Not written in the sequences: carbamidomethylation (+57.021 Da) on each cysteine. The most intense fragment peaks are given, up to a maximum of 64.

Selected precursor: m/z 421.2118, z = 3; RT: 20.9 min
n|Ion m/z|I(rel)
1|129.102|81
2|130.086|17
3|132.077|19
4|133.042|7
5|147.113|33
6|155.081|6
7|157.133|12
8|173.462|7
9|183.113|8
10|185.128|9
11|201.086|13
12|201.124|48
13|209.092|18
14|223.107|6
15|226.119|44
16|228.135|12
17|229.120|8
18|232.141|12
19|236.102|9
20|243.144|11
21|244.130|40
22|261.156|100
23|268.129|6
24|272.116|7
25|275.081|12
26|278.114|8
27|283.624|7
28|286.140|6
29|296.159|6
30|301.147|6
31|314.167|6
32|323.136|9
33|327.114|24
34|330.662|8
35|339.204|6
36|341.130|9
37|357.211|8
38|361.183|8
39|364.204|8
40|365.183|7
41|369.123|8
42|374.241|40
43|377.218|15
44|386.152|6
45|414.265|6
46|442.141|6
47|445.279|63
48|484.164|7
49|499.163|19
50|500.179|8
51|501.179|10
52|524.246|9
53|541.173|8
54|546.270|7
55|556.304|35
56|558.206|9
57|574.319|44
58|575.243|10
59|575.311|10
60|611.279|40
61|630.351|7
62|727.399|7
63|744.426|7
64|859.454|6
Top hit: NCKDGLEALNK
Estimated confidence: 0.99
Runners-up: n/a
Modified residues: only the fixed ones
Formula: C51H88N16O19S
Theoretical neutral mass: 1260.6132 Da
Precursor mass error: +0.3 ppm
Matched intensity: 56%
Backbone bonds with an ion: 8 of 10
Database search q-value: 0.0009
Species: Fusobacterium nucleatum
Precursor neutral mass: 1260.614 Da
Assignments: 129.102 y1-H2O+, 130.086 y1-NH3+, 133.042 imm(C(cam)), 147.113 y1+, 157.133 AL-CO internal, 185.128 AL internal, 201.086 EA internal, 228.135 LN internal, 243.144 y2-H2O+, 244.130 y2-NH3+, 261.156 y2+, 275.081 b2+, 286.140 DGL internal, 357.211 y3-NH3+, 364.204 y7-NH3++, 374.241 y3+, 386.152 b3-NH3+, 445.279 y4+, 501.179 b4-NH3+, 556.304 y5-H2O+, 558.206 b5-NH3+, 574.319 y5+, 727.399 y7-NH3+, 744.426 y7+, 859.454 y8+

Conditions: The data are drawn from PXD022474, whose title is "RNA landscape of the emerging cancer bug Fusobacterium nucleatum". Source organism: Fusobacterium nucleatum subsp. nucleatum ATCC 23726. Recorded for this sample: strain: ATCC 23726. Peptides were generated by digestion with trypsin. Fragmentation was carried out by HCD, with Orbitrap Fusion as the instrument.